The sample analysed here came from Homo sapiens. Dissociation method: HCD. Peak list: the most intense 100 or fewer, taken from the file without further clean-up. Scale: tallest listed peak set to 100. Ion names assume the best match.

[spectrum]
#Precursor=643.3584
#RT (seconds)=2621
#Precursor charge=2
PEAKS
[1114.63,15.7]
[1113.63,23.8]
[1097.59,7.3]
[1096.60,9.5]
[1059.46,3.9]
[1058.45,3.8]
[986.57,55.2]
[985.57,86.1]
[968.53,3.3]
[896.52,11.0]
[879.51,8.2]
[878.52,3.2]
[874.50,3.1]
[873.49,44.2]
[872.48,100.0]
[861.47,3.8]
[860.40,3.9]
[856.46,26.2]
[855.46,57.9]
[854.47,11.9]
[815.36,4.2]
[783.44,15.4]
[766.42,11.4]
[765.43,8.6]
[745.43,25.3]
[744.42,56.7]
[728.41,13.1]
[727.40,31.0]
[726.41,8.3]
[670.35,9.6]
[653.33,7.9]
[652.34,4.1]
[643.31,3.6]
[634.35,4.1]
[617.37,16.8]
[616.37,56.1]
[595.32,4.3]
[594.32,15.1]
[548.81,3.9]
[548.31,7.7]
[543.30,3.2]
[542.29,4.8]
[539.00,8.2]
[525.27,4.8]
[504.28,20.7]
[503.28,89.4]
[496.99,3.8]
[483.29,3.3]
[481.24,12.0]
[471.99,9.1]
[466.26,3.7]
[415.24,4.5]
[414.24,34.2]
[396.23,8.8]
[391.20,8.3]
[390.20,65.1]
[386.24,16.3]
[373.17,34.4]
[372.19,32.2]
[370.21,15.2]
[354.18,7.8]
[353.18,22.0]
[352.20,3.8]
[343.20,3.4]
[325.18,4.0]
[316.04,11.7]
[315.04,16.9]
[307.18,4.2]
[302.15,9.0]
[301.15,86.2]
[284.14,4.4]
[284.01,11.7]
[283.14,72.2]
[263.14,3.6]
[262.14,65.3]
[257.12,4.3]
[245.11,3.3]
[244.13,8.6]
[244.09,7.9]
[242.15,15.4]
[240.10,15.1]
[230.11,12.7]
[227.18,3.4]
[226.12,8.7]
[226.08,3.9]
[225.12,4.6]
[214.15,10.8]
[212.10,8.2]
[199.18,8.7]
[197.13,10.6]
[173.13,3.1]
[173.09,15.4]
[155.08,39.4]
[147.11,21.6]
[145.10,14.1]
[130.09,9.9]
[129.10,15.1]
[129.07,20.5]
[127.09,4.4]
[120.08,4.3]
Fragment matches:
ion	m/z
y1 +K	147.11
y2 +D	262.14
y3 +Q	390.20
y4 +L	503.28
y5 +L	616.37
y6 +Q	744.42
y7 +Q	872.48
y8 +I	985.57
y9 +Q	1113.63
b2 +AT	173.09
b3 +Q	301.15
b4 +I	414.24
b5 +Q	542.29
b6 +Q	670.35
b7 +L	783.44
b8 +L	896.52
y1-H2O	129.10
y1-NH3	130.09
y2-H2O	244.13
y2-NH3	245.11
y3-H2O	372.19
y3-NH3	373.17
y6-H2O	726.41
y6-NH3	727.40
y7-H2O	854.47
y7-NH3	855.46
y8-NH3	968.53
y9-NH3	1096.60
y9-H2O++	548.31
b2-H2O	155.08
b3-H2O	283.14
b4-H2O	396.23
b5-NH3	525.27
b6-H2O	652.34
b6-NH3	653.33
b7-H2O	765.43
b8-H2O	878.52
a2	145.10
a4	386.24
p-H2O++	634.35
internal LL-CO	199.18
internal TQ-H2O	212.10
internal QI-CO	214.15
internal LL	227.18
internal TQ	230.11
internal QI	242.15
internal QD	244.09
internal QQ	257.12
internal TQI-H2O	325.18
internal TQI	343.20
internal QIQ	370.21
internal IQQL	483.29
y2 iso1	263.14
b3-H2O iso1	284.14
b3 iso1	302.15
y3 iso1	391.20
b4 iso1	415.24
y4 iso1	504.28
b5 iso1	543.30
y9-H2O++ iso1	548.81
y5 iso1	617.37
y6-NH3 iso1	728.41
y6 iso1	745.43
y7-NH3 iso1	856.46
y7 iso1	873.49
y8 iso1	986.57
y9 iso1	1114.63
Putative peptide: ATQIQQLLQDK [near certain, 99%]
Modified residues: none
Elemental formula: C55H96N16O19
Calculated monoisotopic mass: 1284.7038 Da
Precursor mass error: -1.2 ppm
Share of listed intensity explained: 85%
Cleavages seen: 9 of 10
Protein: Vam6/Vps39-like protein (VPS39, Q96JC1)
Protein's organism: Homo sapiens
Precursor neutral mass: 1284.702 Da